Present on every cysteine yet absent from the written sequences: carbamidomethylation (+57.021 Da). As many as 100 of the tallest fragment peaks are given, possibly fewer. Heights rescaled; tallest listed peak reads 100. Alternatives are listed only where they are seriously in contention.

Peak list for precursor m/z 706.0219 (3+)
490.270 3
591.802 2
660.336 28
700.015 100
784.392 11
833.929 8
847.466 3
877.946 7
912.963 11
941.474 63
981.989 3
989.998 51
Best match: HPGASVGTVEKEYRDEVSR, probable
Precursor mass error: +4.4 ppm
Bond coverage: 6 of 18
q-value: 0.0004
Fragment annotation: 490.270 (y4), 660.336 (y18(3+)), 700.015 (precursor-H2O(3+)), 784.392 (y13(2+)), 833.929 (y14(2+)), 912.963 (y16(2+)), 941.474 (y17(2+)), 989.998 (y18(2+))

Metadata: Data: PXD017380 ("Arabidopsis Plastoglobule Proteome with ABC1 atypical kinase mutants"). Biological source: Arabidopsis thaliana. The enzyme used for digestion was trypsin. Spectra were acquired on Q Exactive.